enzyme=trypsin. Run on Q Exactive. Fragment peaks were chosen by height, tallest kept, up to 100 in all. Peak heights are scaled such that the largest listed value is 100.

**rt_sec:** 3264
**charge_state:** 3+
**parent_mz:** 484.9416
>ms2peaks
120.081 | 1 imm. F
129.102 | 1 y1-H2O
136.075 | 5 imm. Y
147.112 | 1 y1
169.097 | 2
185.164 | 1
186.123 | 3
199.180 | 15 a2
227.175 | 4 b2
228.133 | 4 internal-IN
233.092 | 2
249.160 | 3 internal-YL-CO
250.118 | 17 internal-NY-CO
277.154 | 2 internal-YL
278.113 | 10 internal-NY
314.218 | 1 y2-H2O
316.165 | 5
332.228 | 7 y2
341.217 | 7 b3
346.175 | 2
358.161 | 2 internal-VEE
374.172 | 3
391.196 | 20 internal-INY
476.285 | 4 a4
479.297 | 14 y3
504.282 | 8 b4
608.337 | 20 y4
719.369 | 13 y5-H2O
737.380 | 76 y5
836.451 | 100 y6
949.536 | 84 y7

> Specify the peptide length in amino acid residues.
Its length is 11 residues.

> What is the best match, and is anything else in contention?
LINYLVEEFK[Carbamidomethyl]K
Assignment confidence: 90%
Alternatives: n/a

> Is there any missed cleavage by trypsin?
Zero.

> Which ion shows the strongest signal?
Ion: y6. m/z: 836.451. Corresponds to the last 6 residues (VEEFKK), charge 1+.

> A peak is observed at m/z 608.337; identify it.
The signal at m/z 608.337 is annotated y4: the last 4 residues (EFKK), charge 1+.

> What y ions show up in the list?
y1, y2, y3, y4, y5, y6 and y7.